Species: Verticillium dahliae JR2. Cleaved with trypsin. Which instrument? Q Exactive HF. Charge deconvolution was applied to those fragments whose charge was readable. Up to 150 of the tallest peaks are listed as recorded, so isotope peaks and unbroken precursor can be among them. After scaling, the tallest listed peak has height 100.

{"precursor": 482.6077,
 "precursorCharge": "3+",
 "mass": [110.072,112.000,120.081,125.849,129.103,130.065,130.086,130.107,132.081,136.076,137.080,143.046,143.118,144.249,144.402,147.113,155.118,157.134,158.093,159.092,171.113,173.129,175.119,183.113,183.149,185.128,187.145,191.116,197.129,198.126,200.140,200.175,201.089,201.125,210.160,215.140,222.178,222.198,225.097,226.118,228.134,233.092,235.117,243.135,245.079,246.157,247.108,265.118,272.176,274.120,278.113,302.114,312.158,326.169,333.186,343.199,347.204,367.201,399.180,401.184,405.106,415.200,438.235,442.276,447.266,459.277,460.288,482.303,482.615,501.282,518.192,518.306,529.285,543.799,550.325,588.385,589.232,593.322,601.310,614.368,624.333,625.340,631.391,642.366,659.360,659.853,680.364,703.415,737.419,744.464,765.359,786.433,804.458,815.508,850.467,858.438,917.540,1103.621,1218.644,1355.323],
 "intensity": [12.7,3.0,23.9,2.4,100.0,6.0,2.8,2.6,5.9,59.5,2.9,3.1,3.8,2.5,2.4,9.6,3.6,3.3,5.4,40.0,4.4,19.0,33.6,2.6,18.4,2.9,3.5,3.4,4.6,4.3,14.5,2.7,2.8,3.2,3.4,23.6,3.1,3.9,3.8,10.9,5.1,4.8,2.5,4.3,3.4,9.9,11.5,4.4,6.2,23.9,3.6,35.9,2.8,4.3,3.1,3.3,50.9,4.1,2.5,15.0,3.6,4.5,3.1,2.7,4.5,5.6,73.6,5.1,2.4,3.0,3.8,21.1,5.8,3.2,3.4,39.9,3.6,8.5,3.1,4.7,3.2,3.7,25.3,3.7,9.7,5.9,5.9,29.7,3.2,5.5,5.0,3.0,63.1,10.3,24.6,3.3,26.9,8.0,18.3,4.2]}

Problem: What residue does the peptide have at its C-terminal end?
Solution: The residue is arginine (R).

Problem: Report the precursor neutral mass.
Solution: The neutral mass is 1444.801 Da, from (m/z − 1.00728) × 3.

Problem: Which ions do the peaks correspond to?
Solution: y1-17 158.093; imm(W) 159.092; y1 175.119; LT-28 internal 187.145; LT-18 internal 197.129; a2 200.175; b2-18 210.160; LT internal 215.140; y2 246.157; DW-28 internal 274.120; DW internal 302.114; b3-17 326.169; b3 343.199; y3 347.204; VDW internal 401.184; DWL internal 415.200; y4-18 442.276; y8(2+) 459.277; y4 460.288; a4 501.282; b4 529.285; y9-17(2+) 543.799; y5 588.385; y10-17(2+) 601.310; a5 614.368; b5-17 625.340; b5 642.366; y11(2+) 659.360; y6 703.415; y7 804.458; b7 858.438; y8 917.540; y9 1103.621; y10 1218.644

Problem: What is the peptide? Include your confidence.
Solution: KVDWLTDKLTAR (confidence 99%)

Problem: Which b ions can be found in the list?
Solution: b3, b4, b5 and b7.

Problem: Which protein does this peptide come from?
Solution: ATP-dependent RNA helicase eIF4A (BJF96_g2161, A0A2J8CBQ1), residues 275 to 286.

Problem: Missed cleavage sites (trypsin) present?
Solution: Yes: after K1 and K8 (2 in all).